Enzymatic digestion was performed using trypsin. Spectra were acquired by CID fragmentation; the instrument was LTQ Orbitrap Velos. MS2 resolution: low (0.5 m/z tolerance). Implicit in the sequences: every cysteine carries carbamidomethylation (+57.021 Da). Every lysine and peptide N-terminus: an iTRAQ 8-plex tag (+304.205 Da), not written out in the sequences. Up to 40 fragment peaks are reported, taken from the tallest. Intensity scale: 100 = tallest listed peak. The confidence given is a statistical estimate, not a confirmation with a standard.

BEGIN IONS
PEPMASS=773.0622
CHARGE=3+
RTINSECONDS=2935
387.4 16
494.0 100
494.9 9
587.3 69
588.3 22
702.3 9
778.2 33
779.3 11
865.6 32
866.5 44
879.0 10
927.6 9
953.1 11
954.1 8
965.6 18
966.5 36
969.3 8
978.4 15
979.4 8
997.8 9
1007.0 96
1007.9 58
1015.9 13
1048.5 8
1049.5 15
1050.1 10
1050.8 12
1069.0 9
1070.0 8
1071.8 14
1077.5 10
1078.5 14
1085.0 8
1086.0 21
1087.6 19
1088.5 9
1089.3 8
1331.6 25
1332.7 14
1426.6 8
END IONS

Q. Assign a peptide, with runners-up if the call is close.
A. GTVTDFSGFDGRADAEVLR 99%

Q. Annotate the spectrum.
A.
494.0 y9++
1007.0 b17-H2O++ or b17-NH3++
587.3 y5
966.5 b16++
778.2 b5
865.6 b14++
1331.6 b10
588.3 y5 13C
387.4 y3 or y7++
978.4 y18++
1071.8 b18++
1332.7 b10 13C
1015.9 b17++
779.3 b5 13C
702.3 y6

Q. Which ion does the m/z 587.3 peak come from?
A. The ion y5 accounts for m/z 587.3: the last 5 residues (AEVLR), charge 1+.

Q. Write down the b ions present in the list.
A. b5, b10, b14, b16, b17 and b18.

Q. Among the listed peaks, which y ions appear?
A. y5, y6, y9 and y18.

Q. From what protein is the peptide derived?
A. Annexin A5 (Anxa5, P14668, Rattus norvegicus), residues 5 to 23.